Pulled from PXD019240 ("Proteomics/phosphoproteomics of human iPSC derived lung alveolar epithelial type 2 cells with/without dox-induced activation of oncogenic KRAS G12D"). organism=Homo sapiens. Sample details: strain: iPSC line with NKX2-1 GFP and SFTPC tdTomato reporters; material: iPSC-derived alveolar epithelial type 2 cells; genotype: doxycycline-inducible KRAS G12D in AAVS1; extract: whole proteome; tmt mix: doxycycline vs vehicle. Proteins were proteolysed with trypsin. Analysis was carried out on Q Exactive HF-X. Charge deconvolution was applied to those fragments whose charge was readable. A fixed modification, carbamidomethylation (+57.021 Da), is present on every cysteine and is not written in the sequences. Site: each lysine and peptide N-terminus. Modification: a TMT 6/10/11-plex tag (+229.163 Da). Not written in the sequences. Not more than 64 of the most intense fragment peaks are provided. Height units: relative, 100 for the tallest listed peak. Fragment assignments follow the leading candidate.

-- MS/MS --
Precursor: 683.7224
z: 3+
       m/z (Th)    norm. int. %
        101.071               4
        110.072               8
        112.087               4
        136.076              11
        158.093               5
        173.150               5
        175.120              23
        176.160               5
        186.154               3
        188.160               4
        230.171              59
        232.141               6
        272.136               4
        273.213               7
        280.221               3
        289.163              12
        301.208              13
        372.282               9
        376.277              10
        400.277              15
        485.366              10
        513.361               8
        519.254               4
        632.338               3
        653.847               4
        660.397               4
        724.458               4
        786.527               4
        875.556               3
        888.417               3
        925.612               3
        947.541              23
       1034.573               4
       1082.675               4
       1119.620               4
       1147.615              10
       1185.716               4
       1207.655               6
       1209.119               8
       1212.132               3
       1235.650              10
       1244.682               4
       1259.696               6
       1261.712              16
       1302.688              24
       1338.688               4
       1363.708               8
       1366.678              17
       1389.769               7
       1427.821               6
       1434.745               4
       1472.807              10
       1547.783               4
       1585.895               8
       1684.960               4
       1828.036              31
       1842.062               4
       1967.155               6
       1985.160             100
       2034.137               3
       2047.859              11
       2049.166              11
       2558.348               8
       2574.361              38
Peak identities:
m/z 175.120: y1 +R
m/z 1261.712: y11
m/z 1389.769: y13 +GA
m/z 301.208: b1 +A
m/z 400.277: b2 +V
m/z 513.361: b3 +I
m/z 660.397: b4 +M[Oxidation]
m/z 158.093: y1-NH3
m/z 1244.682: y11-NH3
m/z 1472.807: y14-CH4SO
m/z 1585.895: y15-CH4SO
m/z 1684.960: y16-CH4SO
m/z 724.458: b6-CH4SO
m/z 273.213: a1
m/z 372.282: a2
m/z 485.366: a3
m/z 2049.166: prec
m/z 112.087: imm(R-NH3)
m/z 230.171: tag ion
Peptide: AVIM[Oxidation]GAPGSGKGTVSSR, probability 90%
PTMs: oxidation on M4
Molecular formula: C81[13C]8H155N23[15N]2O27S
Error: -0.0 ppm
Matched intensity: 33%
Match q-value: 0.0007
Neutral mass: 2048.145 Da
Order not fixed by the main ion series: G5-A6, P7-S16